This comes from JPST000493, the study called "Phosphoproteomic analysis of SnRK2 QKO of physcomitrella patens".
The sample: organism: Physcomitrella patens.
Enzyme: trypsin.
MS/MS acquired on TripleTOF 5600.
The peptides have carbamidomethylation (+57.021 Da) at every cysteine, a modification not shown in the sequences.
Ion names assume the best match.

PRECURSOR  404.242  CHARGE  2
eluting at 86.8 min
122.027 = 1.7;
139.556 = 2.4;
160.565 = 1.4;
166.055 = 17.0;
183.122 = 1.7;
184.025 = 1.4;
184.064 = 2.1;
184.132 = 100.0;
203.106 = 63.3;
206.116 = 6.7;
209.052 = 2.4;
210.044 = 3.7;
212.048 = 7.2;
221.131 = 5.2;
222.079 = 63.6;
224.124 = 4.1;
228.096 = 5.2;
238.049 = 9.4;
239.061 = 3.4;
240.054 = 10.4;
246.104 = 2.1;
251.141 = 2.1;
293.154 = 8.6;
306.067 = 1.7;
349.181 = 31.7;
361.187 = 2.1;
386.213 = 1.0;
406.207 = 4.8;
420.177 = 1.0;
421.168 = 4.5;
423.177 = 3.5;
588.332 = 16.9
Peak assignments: none
Putative peptide: unidentified